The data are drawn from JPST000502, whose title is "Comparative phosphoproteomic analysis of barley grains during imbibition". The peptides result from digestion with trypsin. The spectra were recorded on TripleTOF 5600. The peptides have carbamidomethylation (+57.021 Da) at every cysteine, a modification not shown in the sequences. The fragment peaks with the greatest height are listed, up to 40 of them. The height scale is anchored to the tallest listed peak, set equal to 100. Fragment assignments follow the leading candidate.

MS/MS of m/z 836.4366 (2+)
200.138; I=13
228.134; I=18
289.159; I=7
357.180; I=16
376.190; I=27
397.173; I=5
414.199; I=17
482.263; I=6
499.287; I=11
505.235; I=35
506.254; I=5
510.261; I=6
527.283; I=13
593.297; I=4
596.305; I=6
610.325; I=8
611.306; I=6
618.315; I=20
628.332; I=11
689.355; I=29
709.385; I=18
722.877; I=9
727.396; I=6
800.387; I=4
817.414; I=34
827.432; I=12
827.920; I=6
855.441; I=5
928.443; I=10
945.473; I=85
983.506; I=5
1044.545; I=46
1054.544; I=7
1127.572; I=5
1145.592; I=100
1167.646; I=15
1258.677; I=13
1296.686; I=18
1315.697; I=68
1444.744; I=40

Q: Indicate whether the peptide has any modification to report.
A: Negative.

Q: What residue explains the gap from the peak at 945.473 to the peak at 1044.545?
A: The gap is 99.072, which matches valine (V), residue mass 99.068.

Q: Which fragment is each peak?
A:
mz,ion
200.14,a2
228.13,b2
289.16,y2
357.18,b3
376.19,y3
397.17,b4-NH3
414.20,b4
499.29,a5
505.24,y4
510.26,b5-NH3
527.28,b5
610.33,b6-H2O
611.31,b6-NH3
618.32,y5
628.33,b6
689.36,y6
709.39,b7-H2O
722.88,y13++
727.40,b7
800.39,y7-NH3
817.41,y7
827.43,p-H2O++
827.92,p-NH3++
855.44,b8
928.44,y8-NH3
945.47,y8
983.51,b9
1044.55,y9
1054.54,b10
1127.57,y10-H2O
1145.59,y10
1167.65,b11
1258.68,y11
1296.69,b12
1315.70,y12
1444.74,y13

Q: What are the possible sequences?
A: NLEGLTVQQALESNR (0.99)

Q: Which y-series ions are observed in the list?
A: y2, y3, y4, y5, y6, y7, y8, y9, y10, y11, y12 and y13.